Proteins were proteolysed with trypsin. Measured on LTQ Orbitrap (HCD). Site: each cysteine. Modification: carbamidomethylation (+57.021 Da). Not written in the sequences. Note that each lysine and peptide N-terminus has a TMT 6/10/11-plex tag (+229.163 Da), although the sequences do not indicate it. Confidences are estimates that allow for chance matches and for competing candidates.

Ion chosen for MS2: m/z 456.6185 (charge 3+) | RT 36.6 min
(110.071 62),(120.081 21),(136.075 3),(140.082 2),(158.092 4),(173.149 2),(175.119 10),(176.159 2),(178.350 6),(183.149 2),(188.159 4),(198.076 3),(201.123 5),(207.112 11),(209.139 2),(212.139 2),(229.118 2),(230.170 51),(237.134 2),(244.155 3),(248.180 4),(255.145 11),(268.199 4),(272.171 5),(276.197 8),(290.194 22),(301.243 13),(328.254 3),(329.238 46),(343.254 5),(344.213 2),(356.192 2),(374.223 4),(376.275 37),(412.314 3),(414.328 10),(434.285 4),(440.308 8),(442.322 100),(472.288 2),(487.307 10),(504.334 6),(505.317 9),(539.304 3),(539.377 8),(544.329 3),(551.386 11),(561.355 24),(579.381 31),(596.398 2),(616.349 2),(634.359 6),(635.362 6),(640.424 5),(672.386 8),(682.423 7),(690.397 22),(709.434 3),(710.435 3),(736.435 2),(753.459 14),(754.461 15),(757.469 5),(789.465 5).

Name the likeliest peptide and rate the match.
  VIHVEGQK (confidence 0.99)

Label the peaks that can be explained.
imm(H) at 110.07; int(VE-28) at 201.12; int(HV-28) at 209.14; int(VE) at 229.12; whole tag at 230.17; int(HV) at 237.13; y_2-17^2 at 244.16; b_3^2 at 290.19; a_1 at 301.24; b_1 at 329.24; y_1 at 376.28; a_2 at 414.33; b_2 at 442.32; y_2-17 at 487.31; y_2 at 504.33; y_3-17 at 544.33; a_3 at 551.39; y_3 at 561.36; b_3 at 579.38; y_4-18 at 672.39; y_4 at 690.40; y_5 at 789.47

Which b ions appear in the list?
b1, b2 and b3.

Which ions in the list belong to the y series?
y1, y2, y3, y4 and y5.

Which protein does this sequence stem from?
Histone-lysine N-methyltransferase 2B (KMT2B, Q9UMN6, Homo sapiens), residues 2663 to 2670; it is shared, with other genes numbering 2.

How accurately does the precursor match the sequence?
theoretical_mz=456.6186; error=-0.1 ppm.